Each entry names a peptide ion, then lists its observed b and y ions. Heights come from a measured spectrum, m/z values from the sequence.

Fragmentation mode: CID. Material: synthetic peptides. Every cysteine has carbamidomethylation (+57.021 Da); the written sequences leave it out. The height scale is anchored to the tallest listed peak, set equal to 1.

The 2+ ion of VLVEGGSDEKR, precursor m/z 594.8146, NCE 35
175.1190 0.03 (y1)
213.1598 0.24 (b2)
303.2139 0.22 (y2)
312.2282 0.09 (b3)
374.6828 0.10 (y7++)
432.2565 0.11 (y3)
439.2041 0.15 (y8++)
441.2708 0.07 (b4)
488.7383 1.00 (y9++)
498.2922 0.02 (b5)
545.2804 0.29 (y10++)
547.2834 0.04 (y4)
555.3137 0.01 (b6)
634.3155 0.06 (y5)
691.3369 0.17 (y6)
748.3584 0.78 (y7)
757.3727 0.05 (b8)
877.4010 0.60 (y8)
886.4153 0.12 (b9)
976.4694 0.41 (y9)
1014.5102 0.02 (b10)

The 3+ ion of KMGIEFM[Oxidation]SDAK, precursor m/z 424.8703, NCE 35
130.5750 0.08 (b2++)
147.1128 0.06 (y1)
159.0857 0.02 (b3++)
167.0921 0.02 (y3++)
210.6081 0.08 (y4++)
215.6278 0.06 (b4++)
218.1499 0.40 (y2)
260.1427 0.14 (b2)
280.1490 0.19 (b5++)
284.1258 0.17 (y5++)
317.1642 0.05 (b3)
333.1768 0.07 (y3)
353.6833 0.24 (b6++)
357.6600 1.00 (y6++)
420.2089 0.29 (y4)
430.2483 0.31 (b4)
470.7170 0.05 (b8++)
478.7233 0.05 (y8++)
507.2340 0.23 (y9++)
528.2305 0.25 (b9++)
559.2908 0.78 (b5)
563.7490 0.11 (b10++)
567.2443 0.63 (y5)
572.7543 0.10 (y10++)
706.3593 0.13 (b6)
714.3127 0.31 (y6)
843.3553 0.02 (y7)

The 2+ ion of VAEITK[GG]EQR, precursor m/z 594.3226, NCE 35
171.1128 0.04 (b2)
175.1190 0.05 (y1)
300.1554 0.33 (b3)
303.1775 0.22 (y2)
337.6826 0.01 (y4++)
378.7162 0.01 (b6++)
388.2065 0.04 (y5++)
413.2395 0.18 (b4)
432.2201 0.36 (y3)
443.2375 0.03 (b7++)
444.7485 0.14 (y6++)
507.2667 0.04 (b8++)
509.2698 0.51 (y7++)
514.2871 0.07 (b5)
544.7884 0.31 (y8++)
674.3580 0.36 (y4)
756.4250 0.16 (b6)
775.4057 1.00 (y5)
885.4677 0.15 (b7)
888.4897 0.33 (y6)
1013.5262 0.11 (b8)
1017.5323 0.18 (y7)
1088.5695 0.01 (y8)

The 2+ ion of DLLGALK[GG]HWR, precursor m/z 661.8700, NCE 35
229.1183 0.12 (b2)
342.2024 0.05 (b3)
361.1983 0.25 (y2)
399.2238 0.10 (b4)
413.2451 0.03 (b7++)
427.2432 0.11 (y5++)
462.7617 0.10 (y6++)
470.2609 0.17 (b5)
491.2725 0.68 (y7++)
498.2572 0.61 (y3)
547.8145 0.97 (y8++)
574.8142 0.20 (b9++)
583.3450 0.22 (b6)
604.3566 1.00 (y9++)
740.3951 0.51 (y4)
825.4828 0.12 (b7)
853.4791 0.52 (y5)
924.5162 0.18 (y6)
962.5418 0.22 (b8)
981.5377 0.48 (y7)
1094.6218 0.09 (y8)
1148.6211 0.15 (b9)

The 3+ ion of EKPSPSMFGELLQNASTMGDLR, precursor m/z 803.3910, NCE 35
258.1448 0.01 (b2)
288.2030 0.24 (y2)
296.1496 0.01 (y5++)
313.6609 0.02 (b6++)
355.1976 0.03 (b3)
379.1811 0.03 (b7++)
390.1895 0.01 (y7++)
403.2299 0.05 (y3)
425.7080 0.05 (y8++)
442.2296 0.03 (b4)
460.2514 0.28 (y4)
482.7295 0.06 (y9++)
539.2824 0.06 (b5)
545.7473 0.01 (b10++)
546.7587 0.09 (y10++)
591.2919 0.28 (y5)
602.2894 0.03 (b11++)
603.3008 0.07 (y11++)
626.3144 0.05 (b6)
658.8314 0.09 (b12++)
659.8428 0.09 (y12++)
692.3396 0.28 (y6)
722.8607 0.23 (b13++)
724.3641 0.09 (y13++)
752.8748 0.10 (y14++)
757.3549 0.14 (b7)
779.3716 1.00 (y7)
815.4007 0.06 (b15++)
826.4091 0.06 (y15++)
850.4088 0.39 (y8)
858.9167 0.15 (b16++)
891.9293 0.08 (y16++)
904.4233 0.02 (b8)
909.4406 0.13 (b17++)
935.4453 0.02 (y17++)
961.4448 0.06 (b9)
964.4517 0.56 (y9)
974.9608 0.29 (b18++)
983.9717 0.07 (y18++)
1003.4715 0.08 (b19++)
1027.4877 0.08 (y19++)
1060.9850 0.70 (b20++)
1076.0140 0.29 (y20++)
1090.4874 0.07 (b10)
1092.5103 0.32 (y10)
1117.5270 0.15 (b21++)
1203.5714 0.06 (b11)
1205.5942 0.09 (y11)
1316.6555 0.10 (b12)
1318.6783 0.07 (y12)
1444.7141 0.01 (b13)

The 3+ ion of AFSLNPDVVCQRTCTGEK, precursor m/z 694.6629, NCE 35
219.1128 0.03 (b2)
306.1448 0.03 (b3)
333.1768 0.01 (y3)
419.2289 0.04 (b4)
426.2056 0.02 (y7++)
490.2349 0.02 (y8++)
533.2719 0.08 (b5)
570.2502 0.04 (y9++)
594.2552 0.02 (y5)
619.7844 0.08 (y10++)
630.3246 0.04 (b6)
669.3187 0.09 (y11++)
726.8322 0.02 (y12++)
775.3585 0.94 (y13++)
832.3799 0.53 (y14++)
844.4199 0.02 (b8)
875.4060 0.02 (b15++)
888.9220 0.19 (y15++)
903.9167 0.09 (b16++)
932.4380 1.00 (y16++)
943.4883 0.01 (b9)
968.4380 0.01 (b17++)
1139.4932 0.01 (y9)

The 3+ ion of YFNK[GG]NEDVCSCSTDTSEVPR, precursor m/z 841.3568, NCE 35
272.1717 0.73 (y2)
311.1390 0.09 (b2)
344.6848 0.03 (y6++)
371.2401 0.45 (y3)
391.1850 0.01 (b5++)
425.1819 0.06 (b3)
452.7222 0.02 (y8++)
455.7063 0.02 (b6++)
496.2382 0.04 (y9++)
500.2827 0.24 (y4)
513.2198 0.10 (b7++)
562.7540 0.11 (b8++)
576.2535 0.08 (y10++)
587.3148 0.61 (y5)
619.7695 0.19 (y11++)
642.7693 0.21 (b9++)
667.3198 0.26 (b4)
686.2853 0.19 (b10++)
688.3624 0.61 (y6)
699.7849 0.83 (y12++)
749.3190 0.30 (y13++)
766.3007 0.39 (b11++)
781.3628 0.14 (b5)
803.3893 1.00 (y7)
806.8325 0.14 (y14++)
809.8167 0.50 (b12++)
860.3405 0.12 (b13++)
871.3538 0.08 (y15++)
904.4371 0.58 (y8)
910.4053 0.25 (b6)
917.8540 0.51 (b14++)
928.3753 0.22 (y16++)
968.3778 0.39 (b15++)
991.4691 0.74 (y9)
1011.8939 0.13 (b16++)
1025.4323 0.25 (b7)
1049.4442 0.25 (y17++)
1076.4152 0.30 (b17++)
1106.4657 0.65 (y18++)
1124.5007 0.71 (b8)
1125.9493 0.96 (b18++)
1151.4998 0.29 (y10)
1174.4757 0.07 (b19++)
1179.9999 0.03 (y19++)
1238.5317 0.38 (y11)
1284.5314 0.18 (b9)
1371.5634 0.11 (b10)
1398.5624 0.10 (y12)
1531.5940 0.06 (b11)
1719.6737 0.01 (b13)

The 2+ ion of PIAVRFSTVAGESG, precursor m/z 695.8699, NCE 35
211.1441 0.03 (b2)
282.1812 0.04 (b3)
292.1139 0.02 (y3)
349.1354 0.04 (y4)
381.2496 0.03 (b4)
386.2292 0.01 (b7++)
420.1725 0.20 (y5)
436.7531 0.02 (b8++)
486.2873 0.08 (b9++)
505.7487 0.03 (y10++)
519.2409 0.06 (y6)
521.8058 0.11 (b10++)
537.3508 0.09 (b5)
550.3166 0.14 (b11++)
590.8015 0.03 (y12++)
614.8379 1.00 (b12++)
620.2886 0.28 (y7)
647.3435 0.06 (y13++)
658.3539 0.84 (b13++)
684.4191 0.04 (b6)
707.3206 0.01 (y8)
771.4512 0.14 (b7)
854.3890 0.07 (y9)
872.4988 0.12 (b8)
971.5673 0.71 (b9)
1010.4902 0.07 (y10)
1042.6044 0.39 (b10)
1099.6259 0.10 (b11)
1109.5586 0.05 (y11)
1180.5957 0.13 (y12)
1228.6685 0.07 (b12)

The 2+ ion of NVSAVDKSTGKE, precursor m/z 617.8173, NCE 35
214.1186 0.34 (b2)
276.1554 0.07 (y2)
301.1506 0.06 (b3)
333.1768 0.06 (y3)
357.6927 0.03 (b7++)
372.1878 0.07 (b4)
401.2087 0.03 (b8++)
432.2271 0.07 (y8++)
434.2245 0.11 (y4)
451.7325 0.01 (b9++)
467.7456 0.03 (y9++)
471.2562 0.15 (b5)
480.2433 0.01 (b10++)
511.2617 0.90 (y10++)
521.2566 0.29 (y5)
544.2908 0.21 (b11++)
560.7958 0.30 (y11++)
586.2831 0.70 (b6)
649.3515 0.31 (y6)
714.3781 0.05 (b7)
764.3785 0.45 (y7)
801.4101 0.02 (b8)
863.4469 0.32 (y8)
902.4578 0.06 (b9)
934.4840 0.33 (y9)
959.4792 0.09 (b10)
1021.5161 1.00 (y10)
1087.5742 0.07 (b11)

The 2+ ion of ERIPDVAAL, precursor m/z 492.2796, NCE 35
203.1390 0.09 (y2)
274.1761 0.03 (y3)
391.2138 0.11 (b7++)
399.2350 0.04 (b3)
426.7323 1.00 (b8++)
585.3243 0.03 (y6)
611.3148 0.02 (b5)
710.3832 0.07 (b6)
781.4203 0.19 (b7)
852.4574 0.17 (b8)

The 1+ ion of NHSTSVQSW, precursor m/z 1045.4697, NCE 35
339.1411 0.07 (b3)
420.1878 0.07 (y3)
440.1888 0.09 (b4)
519.2562 0.03 (y4)
527.2208 0.12 (b5)
606.2882 0.03 (y5)
626.2892 0.59 (b6)
707.3359 0.11 (y6)
754.3478 1.00 (b7)
794.3679 0.27 (y7)
841.3799 0.95 (b8)
931.4268 0.32 (y8)

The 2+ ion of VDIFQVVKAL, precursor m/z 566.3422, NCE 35
203.1390 0.19 (y2)
215.1026 0.03 (b2)
328.1867 0.08 (b3)
329.2183 0.03 (y6++)
331.2340 0.35 (y3)
402.7525 0.01 (y7++)
430.3024 0.21 (y4)
459.2946 0.07 (y8++)
465.2764 0.45 (b8++)
475.2551 0.05 (b4)
500.7949 1.00 (b9++)
516.8080 0.10 (y9++)
529.3708 0.47 (y5)
603.3137 0.14 (b5)
657.4294 0.12 (y6)
702.3821 0.23 (b6)
801.4505 0.71 (b7)
804.4978 0.15 (y7)
917.5818 0.07 (y8)
929.5455 0.42 (b8)
1000.5826 0.38 (b9)